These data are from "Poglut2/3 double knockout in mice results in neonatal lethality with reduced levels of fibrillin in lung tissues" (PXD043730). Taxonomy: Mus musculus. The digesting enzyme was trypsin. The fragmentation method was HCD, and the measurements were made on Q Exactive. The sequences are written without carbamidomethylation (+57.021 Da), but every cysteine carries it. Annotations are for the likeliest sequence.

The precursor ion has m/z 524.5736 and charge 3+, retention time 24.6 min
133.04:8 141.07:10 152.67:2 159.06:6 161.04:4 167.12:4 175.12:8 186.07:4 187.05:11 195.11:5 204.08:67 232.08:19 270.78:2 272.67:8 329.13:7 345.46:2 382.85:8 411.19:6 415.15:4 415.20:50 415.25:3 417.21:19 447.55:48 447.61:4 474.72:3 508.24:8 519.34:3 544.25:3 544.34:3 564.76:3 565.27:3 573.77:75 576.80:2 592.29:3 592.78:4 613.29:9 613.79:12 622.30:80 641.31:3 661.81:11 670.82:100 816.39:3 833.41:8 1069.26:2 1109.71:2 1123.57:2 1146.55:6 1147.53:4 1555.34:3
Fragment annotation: 175.12: y1 | 544.34: y5 | 272.67: y5^2+ | 833.41: y7 | 417.21: y7^2+ | 474.72: y8^2+ | 573.77: y10^2+ | 622.30: y11^2+ | 415.20: y11^3+ | 670.82: y12^2+ | 447.55: y12^3+ | 232.08: b2 | 329.13: b3 | 564.76: y10-H2O^2+ | 613.29: y11-H2O^2+ | 613.79: y11-NH3^2+ | 661.81: y12-H2O^2+ | 133.04: a1 | 204.08: a2 | 167.12: PP-CO internal | 195.11: PP internal | 411.19: PPTD internal | 508.24: PPPTD internal | 565.27: y10-H2O^2+ M+1
Proposed sequence: CAPPPTDCEGGRVR (secure, 99%)
PTMs: only the fixed ones; Elemental formula: C62H102N22O22S2; Precursor mass error: +0.6 ppm; Matched intensity: 85%; Cleavages seen: 7 of 13; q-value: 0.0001; Measured neutral mass: 1570.699 Da; Stretches of unproven order: C1-A2, P5-T6, C8-E9, G10-V13